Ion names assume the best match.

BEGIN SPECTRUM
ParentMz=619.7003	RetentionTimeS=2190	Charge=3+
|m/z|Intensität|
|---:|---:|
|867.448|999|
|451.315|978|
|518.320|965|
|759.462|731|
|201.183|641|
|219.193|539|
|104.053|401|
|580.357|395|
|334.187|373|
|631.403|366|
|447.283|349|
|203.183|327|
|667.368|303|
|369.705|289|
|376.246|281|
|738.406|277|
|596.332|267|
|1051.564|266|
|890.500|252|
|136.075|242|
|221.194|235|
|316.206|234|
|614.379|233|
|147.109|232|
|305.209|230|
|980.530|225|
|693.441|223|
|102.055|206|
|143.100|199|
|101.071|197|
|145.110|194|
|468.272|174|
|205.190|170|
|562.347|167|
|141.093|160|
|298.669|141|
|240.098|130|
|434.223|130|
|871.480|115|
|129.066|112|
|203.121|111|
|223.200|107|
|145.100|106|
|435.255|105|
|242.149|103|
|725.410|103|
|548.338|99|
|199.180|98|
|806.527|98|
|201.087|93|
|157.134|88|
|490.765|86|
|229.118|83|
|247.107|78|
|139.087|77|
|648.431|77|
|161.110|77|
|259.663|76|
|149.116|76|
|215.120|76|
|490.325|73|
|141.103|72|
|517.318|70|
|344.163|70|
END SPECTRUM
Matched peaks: {"451.315": "y1", "580.357": "y2", "693.441": "y3", "806.527": "y4", "468.272": "b1", "596.332": "b2", "667.368": "b3", "738.406": "b4", "867.448": "b5", "980.530": "b6", "1051.564": "b7", "562.347": "y2-H2O", "101.071": "imm(Q)", "102.055": "imm(E)", "136.075": "imm(Y)", "305.209": "whole tag"}
Interpretation: [+304.2054]-YQAAELALLEK[+304.2054]
Conf.: very strong, 99%
Formula: C71[13C]14H141N19[15N]2O24 | Calculated mass: 1856.0869 Da | Explained intensity: 35% | Bonds covered: 10 of 10 | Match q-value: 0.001 | Species: Microcystis aeruginosa

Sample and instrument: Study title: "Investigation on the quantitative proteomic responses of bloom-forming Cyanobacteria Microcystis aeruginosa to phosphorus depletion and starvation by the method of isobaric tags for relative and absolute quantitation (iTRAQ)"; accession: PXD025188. The biological material was derived from Microcystis aeruginosa. Recorded for this sample: strain: FACHB-905; material: cells; medium: BG-11 with varied phosphorus; time: 7 days; mixed conditions: phosphorus 5.4 mg/L (2 replicates), 0.054 mg/L (3 replicates), 0 mg/L (3 replicates); fraction: SCX fraction 6. Digestion enzyme: trypsin. MS instrument: Q Exactive HF | fragmentation: HCD.